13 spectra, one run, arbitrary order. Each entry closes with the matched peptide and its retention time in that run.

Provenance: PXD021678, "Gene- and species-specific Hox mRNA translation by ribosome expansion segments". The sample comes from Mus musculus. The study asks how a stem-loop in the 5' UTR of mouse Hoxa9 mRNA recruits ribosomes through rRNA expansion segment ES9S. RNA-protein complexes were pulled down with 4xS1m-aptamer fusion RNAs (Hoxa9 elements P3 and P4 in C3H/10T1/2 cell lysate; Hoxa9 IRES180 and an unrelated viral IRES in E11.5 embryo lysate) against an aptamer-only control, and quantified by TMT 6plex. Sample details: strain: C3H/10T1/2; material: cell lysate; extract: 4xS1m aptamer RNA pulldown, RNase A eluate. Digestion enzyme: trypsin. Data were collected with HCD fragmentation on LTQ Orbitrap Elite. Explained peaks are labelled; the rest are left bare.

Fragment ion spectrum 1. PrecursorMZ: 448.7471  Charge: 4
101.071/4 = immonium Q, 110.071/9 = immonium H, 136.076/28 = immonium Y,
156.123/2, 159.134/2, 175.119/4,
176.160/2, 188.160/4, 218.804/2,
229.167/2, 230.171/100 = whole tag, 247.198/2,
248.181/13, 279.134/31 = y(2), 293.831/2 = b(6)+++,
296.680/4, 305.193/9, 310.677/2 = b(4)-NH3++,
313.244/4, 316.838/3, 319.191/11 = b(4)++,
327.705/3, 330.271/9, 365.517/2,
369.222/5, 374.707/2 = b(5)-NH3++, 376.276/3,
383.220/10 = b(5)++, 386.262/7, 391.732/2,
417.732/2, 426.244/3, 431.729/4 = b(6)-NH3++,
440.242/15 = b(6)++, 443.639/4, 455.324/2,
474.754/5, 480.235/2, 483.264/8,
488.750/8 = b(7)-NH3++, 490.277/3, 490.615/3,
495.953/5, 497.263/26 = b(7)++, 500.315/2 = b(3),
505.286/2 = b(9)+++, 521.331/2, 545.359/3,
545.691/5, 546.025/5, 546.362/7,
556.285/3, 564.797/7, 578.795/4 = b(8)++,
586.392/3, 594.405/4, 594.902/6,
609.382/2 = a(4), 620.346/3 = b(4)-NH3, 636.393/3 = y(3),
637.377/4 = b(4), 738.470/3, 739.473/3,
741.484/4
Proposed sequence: [TMT6plex]-RGGHQNNYK[TMT6plex]PY (very high)
Retention time: 112.9 min

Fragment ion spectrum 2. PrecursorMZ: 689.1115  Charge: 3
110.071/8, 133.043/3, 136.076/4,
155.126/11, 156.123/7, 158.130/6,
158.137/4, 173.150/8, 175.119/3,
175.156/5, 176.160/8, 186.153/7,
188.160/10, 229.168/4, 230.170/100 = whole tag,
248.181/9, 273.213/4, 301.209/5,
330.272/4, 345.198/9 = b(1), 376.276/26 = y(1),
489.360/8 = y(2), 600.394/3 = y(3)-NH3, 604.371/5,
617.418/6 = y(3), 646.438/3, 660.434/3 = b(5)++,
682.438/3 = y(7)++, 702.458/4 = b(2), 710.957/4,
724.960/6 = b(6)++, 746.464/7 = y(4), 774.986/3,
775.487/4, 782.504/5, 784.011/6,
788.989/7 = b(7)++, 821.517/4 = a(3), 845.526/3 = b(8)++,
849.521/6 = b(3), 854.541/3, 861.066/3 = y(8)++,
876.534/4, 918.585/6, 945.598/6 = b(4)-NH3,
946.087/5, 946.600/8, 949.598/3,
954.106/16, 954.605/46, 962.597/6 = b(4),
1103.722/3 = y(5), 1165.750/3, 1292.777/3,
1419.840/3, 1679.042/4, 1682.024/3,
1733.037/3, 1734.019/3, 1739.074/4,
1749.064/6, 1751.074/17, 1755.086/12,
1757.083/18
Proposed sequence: [TMT6plex]-DK[TMT6plex]FLK[TMT6plex]EQIK[TMT6plex] (very high)
Retention time: 142.1 min

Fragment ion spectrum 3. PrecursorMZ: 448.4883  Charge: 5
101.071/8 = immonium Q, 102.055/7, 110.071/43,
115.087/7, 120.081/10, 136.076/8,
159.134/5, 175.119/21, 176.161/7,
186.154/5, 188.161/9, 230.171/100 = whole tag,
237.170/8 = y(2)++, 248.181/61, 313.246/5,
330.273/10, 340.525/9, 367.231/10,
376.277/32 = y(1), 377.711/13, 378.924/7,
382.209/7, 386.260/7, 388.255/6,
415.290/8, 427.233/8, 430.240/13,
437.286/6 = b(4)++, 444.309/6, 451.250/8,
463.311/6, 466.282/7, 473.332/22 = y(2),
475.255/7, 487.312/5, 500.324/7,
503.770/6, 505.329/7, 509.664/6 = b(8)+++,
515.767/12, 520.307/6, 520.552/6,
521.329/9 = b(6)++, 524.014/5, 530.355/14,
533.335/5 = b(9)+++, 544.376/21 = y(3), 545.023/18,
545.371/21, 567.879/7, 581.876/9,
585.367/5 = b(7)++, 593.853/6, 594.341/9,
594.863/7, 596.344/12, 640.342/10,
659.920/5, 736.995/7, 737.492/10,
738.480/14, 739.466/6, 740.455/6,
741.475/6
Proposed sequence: [TMT6plex]-GQK[TMT6plex]TPAQK[TMT6plex]APAPK[TMT6plex] (very high)
Retention time: 117.5 min

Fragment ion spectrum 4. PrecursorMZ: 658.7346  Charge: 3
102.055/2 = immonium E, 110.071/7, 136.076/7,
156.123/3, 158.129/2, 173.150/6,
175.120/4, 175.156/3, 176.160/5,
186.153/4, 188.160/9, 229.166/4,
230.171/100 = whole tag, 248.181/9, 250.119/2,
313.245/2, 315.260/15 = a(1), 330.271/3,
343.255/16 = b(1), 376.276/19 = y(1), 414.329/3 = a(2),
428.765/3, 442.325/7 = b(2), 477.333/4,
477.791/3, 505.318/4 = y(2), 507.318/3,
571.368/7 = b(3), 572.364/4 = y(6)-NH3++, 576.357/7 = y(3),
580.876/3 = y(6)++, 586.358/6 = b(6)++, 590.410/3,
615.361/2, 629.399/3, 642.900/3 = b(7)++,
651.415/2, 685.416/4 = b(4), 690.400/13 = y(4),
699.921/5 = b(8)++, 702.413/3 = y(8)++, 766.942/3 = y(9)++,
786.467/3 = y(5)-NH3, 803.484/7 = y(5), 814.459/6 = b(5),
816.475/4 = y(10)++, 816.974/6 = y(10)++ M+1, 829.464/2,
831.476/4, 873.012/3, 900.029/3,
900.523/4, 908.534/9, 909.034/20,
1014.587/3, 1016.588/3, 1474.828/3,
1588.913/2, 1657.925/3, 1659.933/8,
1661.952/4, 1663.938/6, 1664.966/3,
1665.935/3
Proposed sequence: [TMT6plex]-IVENEK[TMT6plex]INAEK[TMT6plex] (very high)
Retention time: 134.0 min

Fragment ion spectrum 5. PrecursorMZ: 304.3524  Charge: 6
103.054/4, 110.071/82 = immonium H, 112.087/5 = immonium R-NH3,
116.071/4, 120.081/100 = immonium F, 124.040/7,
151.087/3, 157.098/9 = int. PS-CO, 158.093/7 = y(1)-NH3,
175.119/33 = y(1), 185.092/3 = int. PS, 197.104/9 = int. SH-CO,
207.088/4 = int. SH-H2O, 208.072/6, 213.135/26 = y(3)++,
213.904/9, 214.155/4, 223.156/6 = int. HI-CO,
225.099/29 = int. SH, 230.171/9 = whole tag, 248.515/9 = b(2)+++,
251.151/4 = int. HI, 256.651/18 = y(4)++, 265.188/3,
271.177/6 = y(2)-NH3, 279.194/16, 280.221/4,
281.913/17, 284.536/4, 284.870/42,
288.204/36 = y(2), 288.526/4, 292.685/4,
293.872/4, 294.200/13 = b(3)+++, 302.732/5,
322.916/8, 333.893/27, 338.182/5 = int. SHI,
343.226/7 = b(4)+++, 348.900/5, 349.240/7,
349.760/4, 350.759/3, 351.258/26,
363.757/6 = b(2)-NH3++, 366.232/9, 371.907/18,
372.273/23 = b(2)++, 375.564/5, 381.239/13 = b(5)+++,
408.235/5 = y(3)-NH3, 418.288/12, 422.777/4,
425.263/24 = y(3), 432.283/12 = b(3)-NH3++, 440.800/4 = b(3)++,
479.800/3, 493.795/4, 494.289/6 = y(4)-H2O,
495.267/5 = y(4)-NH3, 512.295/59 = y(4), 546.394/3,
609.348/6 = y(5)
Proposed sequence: [TMT6plex]-K[TMT6plex]RHFNAPSHIR (very high)
Retention time: 110.2 min

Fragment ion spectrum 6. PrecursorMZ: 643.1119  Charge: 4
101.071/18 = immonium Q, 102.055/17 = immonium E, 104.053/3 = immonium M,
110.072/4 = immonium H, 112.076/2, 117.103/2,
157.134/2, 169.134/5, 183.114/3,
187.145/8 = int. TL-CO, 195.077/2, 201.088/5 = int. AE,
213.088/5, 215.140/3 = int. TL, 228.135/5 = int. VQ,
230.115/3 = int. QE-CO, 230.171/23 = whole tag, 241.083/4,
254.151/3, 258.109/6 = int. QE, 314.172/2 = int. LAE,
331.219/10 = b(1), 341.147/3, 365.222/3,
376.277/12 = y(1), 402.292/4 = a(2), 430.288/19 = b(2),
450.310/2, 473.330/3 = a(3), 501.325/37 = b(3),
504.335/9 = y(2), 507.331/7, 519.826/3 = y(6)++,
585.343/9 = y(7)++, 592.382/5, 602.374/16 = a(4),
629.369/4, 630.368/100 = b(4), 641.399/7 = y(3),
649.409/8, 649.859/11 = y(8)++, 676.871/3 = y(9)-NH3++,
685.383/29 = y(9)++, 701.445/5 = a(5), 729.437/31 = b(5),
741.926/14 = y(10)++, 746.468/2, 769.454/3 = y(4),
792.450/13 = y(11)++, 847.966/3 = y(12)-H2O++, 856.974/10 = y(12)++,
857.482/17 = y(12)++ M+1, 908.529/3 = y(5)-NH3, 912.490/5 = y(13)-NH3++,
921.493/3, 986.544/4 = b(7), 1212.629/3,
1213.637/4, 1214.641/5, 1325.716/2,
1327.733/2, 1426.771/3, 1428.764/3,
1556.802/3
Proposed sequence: [TMT6plex]-TVAEVQETLAEMIRQHQK[TMT6plex] (very high)
Retention time: 186.2 min

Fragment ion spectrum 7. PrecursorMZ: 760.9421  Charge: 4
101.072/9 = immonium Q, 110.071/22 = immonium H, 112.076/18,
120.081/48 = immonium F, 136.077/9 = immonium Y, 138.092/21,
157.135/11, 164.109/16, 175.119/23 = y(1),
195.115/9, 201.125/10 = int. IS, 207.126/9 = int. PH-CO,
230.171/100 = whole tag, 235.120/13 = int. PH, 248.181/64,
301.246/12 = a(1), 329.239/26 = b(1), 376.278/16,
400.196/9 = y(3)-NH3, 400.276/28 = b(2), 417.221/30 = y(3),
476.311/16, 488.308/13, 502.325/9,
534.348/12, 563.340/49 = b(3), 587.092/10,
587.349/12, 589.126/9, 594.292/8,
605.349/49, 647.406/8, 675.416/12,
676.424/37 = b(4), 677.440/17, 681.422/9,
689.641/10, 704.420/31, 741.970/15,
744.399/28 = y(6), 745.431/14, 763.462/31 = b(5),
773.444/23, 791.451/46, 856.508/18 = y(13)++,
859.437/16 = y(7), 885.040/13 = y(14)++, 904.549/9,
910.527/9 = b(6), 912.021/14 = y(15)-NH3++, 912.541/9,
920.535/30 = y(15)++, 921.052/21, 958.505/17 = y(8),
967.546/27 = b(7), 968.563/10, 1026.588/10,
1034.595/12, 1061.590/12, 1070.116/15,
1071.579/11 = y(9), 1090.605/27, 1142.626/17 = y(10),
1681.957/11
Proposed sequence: [TMT6plex]-VAYISFGPHAGK[TMT6plex]LVAIVDVIDQNR (very high)
Retention time: 193.0 min

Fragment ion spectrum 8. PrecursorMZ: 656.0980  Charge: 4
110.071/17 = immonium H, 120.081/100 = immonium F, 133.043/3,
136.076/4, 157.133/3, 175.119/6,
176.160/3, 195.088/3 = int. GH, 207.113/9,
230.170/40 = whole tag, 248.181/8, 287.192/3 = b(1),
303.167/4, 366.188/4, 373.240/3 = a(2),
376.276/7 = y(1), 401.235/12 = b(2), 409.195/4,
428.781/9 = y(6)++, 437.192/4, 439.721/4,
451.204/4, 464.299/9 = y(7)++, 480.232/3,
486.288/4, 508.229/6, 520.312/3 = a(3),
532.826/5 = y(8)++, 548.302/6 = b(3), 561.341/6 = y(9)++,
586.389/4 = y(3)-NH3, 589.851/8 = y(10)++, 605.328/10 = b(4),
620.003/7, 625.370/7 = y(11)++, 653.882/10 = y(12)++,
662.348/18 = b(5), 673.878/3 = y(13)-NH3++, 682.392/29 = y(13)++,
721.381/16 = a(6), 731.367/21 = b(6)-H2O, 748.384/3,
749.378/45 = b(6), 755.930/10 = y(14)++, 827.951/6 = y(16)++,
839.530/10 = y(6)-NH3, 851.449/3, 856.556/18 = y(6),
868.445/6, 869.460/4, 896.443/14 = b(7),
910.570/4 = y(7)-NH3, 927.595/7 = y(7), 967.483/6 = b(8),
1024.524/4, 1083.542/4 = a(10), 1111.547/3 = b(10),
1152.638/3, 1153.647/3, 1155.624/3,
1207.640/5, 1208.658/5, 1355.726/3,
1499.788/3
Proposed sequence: [TMT6plex]-GNFGGSFAGSFGGAGGHAPGVARK[TMT6plex] (very high)
Retention time: 143.7 min

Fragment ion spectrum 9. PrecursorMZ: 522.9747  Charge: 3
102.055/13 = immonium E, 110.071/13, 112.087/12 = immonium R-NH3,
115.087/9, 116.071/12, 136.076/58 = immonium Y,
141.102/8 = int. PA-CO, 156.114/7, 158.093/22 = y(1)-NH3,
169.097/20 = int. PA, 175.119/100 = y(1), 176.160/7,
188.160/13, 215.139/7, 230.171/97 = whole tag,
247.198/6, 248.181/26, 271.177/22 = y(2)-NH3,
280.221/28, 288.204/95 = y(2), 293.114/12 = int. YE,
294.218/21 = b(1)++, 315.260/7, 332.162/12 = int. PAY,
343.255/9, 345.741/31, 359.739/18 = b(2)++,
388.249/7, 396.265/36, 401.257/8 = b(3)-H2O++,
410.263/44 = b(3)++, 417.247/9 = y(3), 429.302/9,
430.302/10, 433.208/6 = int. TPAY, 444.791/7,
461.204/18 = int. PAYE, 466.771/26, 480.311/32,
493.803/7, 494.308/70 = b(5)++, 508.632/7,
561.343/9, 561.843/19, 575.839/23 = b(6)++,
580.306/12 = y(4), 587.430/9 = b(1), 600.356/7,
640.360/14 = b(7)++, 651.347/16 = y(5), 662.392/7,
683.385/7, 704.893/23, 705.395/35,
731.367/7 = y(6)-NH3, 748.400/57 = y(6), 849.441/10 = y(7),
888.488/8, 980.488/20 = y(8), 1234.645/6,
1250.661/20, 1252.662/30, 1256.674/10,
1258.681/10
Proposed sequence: [TMT6plex]-K[TMT6plex]MTPAYEIR (very high)
Retention time: 130.5 min

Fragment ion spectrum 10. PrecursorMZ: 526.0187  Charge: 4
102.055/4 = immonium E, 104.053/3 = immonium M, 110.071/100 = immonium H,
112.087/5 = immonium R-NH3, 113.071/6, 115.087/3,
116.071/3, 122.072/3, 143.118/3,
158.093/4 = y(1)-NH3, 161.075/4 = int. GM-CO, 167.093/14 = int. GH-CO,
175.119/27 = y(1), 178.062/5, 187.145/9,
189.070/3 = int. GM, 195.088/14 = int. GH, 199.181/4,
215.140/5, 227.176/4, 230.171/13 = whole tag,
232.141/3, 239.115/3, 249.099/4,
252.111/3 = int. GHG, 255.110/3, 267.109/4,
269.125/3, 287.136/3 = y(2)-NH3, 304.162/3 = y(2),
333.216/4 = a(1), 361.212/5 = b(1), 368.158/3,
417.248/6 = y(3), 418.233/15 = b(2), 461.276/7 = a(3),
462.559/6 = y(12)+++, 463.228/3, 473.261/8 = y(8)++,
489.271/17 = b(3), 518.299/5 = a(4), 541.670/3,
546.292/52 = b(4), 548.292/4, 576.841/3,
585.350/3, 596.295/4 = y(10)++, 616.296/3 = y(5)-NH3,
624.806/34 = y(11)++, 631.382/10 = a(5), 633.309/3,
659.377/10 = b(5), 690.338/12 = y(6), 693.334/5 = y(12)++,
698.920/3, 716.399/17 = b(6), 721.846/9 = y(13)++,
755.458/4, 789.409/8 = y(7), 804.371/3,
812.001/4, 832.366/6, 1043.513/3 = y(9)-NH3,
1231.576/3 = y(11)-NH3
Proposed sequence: [TMT6plex]-MGAGLGHGMDRVGSEIER (very high)
Retention time: 134.1 min

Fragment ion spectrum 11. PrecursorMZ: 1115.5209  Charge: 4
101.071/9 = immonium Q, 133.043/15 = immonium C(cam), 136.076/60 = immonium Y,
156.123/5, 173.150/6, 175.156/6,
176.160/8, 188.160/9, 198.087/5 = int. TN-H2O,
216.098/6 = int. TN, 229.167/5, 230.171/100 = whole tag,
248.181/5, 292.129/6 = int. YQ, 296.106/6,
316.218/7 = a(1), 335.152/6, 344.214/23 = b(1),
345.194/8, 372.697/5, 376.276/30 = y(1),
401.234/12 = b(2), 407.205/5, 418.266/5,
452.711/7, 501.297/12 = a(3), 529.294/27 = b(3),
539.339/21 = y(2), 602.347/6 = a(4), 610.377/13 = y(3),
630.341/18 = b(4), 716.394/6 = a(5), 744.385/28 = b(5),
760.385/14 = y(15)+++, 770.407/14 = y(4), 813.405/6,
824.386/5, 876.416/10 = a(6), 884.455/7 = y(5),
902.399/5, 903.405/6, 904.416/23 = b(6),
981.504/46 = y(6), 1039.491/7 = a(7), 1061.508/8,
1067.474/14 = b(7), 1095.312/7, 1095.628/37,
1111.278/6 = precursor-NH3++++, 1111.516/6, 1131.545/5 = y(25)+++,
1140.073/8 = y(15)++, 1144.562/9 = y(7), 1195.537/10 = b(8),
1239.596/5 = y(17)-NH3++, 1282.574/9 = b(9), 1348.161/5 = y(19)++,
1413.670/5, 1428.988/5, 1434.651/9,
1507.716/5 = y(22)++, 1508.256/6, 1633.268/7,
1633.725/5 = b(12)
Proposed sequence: [TMT6plex]-NGQTNC[Carbamidomethyl]YQSYSTMSITDC[Carbamidomethyl]RETGSSK[TMT6plex]YPNC[Carbamidomethyl]AYK[TMT6plex] (very high)
Retention time: 139.1 min

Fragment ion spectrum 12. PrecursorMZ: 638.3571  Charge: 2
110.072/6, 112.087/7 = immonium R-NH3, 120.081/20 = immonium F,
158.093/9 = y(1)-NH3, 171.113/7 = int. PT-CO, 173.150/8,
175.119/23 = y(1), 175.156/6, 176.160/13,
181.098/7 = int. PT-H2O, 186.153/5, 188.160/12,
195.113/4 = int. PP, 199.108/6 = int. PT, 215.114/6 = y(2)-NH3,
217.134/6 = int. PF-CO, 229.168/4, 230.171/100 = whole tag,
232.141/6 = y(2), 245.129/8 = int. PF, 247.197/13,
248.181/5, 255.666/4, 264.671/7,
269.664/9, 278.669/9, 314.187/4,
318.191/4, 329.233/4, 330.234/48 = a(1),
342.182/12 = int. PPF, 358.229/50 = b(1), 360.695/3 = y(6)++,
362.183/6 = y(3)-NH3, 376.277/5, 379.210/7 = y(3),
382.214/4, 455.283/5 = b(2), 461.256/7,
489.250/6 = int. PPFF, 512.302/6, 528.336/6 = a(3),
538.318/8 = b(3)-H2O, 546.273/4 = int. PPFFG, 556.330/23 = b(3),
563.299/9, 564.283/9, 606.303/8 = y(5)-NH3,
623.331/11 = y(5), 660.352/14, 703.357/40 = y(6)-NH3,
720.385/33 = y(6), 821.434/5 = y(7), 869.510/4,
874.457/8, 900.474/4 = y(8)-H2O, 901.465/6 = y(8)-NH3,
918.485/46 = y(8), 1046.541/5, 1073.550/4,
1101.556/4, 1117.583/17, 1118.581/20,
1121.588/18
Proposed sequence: [TMT6plex]-QPTPPFFGR (very high)
Retention time: 147.8 min

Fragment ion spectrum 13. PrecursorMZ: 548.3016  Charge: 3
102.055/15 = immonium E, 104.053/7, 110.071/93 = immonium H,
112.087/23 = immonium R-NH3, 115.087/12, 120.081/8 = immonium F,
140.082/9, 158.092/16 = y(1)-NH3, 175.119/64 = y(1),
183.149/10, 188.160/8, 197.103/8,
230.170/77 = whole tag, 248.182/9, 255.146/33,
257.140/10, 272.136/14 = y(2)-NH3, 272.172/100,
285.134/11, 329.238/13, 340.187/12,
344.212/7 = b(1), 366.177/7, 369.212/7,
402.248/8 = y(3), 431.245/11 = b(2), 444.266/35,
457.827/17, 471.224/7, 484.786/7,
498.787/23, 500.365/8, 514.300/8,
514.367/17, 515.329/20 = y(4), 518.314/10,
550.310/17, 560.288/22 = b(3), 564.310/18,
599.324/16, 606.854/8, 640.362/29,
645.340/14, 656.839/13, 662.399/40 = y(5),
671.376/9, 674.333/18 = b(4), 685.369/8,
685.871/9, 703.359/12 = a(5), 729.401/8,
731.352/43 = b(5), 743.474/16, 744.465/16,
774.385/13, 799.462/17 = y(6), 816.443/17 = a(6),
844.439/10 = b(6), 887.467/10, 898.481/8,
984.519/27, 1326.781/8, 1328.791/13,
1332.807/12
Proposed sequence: [TMT6plex]-NSENGIHFLLNR (very high)
Retention time: 147.9 min